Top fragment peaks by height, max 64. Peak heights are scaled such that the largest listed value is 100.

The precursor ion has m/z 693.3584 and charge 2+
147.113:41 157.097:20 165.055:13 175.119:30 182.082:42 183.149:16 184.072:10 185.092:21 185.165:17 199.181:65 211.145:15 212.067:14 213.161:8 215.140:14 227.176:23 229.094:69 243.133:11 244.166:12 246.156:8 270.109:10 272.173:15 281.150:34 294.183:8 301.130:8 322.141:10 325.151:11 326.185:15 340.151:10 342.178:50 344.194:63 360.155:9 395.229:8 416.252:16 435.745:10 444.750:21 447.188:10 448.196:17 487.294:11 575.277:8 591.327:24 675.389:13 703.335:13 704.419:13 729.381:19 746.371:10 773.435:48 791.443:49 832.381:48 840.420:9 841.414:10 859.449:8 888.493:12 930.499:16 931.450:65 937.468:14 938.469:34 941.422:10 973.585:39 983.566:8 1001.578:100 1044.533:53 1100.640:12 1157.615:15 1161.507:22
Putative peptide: NNLLVEQAEEAR (confidence 0.99)
Elemental formula: C57H96N18O22; Monoisotopic mass: 1384.6947 Da; Intensity explained: 26%; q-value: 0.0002; Protein's organism: Bombyx mori; Neutral mass: 1384.702 Da; Residues whose order the peaks leave open: A8-E10
What each peak is:
147.113 41 ?
157.097 20 ?
165.055 13 ?
175.119 30 y1
182.082 42 ?
183.149 16 ?
184.072 10 ?
185.092 21 ?
185.165 17 ?
199.181 65 ?
211.145 15 ?
212.067 14 b2-17
213.161 8 ?
215.140 14 ?
227.176 23 ?
229.094 69 b2
243.133 11 ?
244.166 12 ?
246.156 8 y2
270.109 10 ?
272.173 15 ?
281.150 34 ?
294.183 8 ?
301.130 8 ?
322.141 10 ?
325.151 11 b3-17
326.185 15 ?
340.151 10 ?
342.178 50 b3
344.194 63 ?
360.155 9 ?
395.229 8 ?
416.252 16 ?
435.745 10 ?
444.750 21 ?
447.188 10 ?
448.196 17 ?
487.294 11 ?
575.277 8 y5
591.327 24 ?
675.389 13 ?
703.335 13 y6
704.419 13 ?
729.381 19 ?
746.371 10 ?
773.435 48 ?
791.443 49 ?
832.381 48 y7
840.420 9 ?
841.414 10 ?
859.449 8 ?
888.493 12 ?
930.499 16 ?
931.450 65 y8
937.468 14 ?
938.469 34 ?
941.422 10 ?
973.585 39 ?
983.566 8 ?
1001.578 100 ?
1044.533 53 y9
1100.640 12 ?
1157.615 15 y10
1161.507 22 ?

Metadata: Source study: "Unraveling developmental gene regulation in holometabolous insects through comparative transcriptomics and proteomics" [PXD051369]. Organism of origin: Bombyx mori. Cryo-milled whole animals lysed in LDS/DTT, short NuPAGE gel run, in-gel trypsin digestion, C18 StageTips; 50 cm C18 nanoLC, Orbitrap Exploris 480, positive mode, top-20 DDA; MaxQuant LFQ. Recorded for this sample: material: whole animal; time: egg, freshly laid (white); stage: egg. Digest: trypsin. For these measurements the instrument was Orbitrap Exploris 480 and fragmentation was done by HCD.